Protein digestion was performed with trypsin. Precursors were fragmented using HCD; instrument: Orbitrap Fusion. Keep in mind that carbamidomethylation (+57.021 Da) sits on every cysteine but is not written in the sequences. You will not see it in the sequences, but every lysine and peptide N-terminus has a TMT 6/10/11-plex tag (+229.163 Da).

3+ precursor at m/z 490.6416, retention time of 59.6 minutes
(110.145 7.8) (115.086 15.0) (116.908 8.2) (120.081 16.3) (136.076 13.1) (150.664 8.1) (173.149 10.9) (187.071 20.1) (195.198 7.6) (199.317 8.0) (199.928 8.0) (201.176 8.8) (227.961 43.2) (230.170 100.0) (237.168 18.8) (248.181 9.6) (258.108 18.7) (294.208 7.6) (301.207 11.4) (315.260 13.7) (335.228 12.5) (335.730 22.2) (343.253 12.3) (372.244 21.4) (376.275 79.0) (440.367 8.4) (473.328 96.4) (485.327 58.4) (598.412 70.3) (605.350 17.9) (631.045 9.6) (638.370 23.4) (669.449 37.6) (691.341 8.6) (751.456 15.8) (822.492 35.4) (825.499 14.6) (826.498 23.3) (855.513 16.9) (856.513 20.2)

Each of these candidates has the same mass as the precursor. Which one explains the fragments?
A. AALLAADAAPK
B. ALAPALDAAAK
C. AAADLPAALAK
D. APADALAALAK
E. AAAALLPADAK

Selected: A, AALLAADAAPK.

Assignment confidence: very high, 99%
Ions assigned: 187.071 [int AD], 230.170 [whole tag], 237.168 [y2(2+)], 258.108 [int AAD], 301.207 [b1], 372.244 [b2], 376.275 [y1], 473.328 [y2], 485.327 [b3], 598.412 [b4], 669.449 [b5], 855.513 [b7]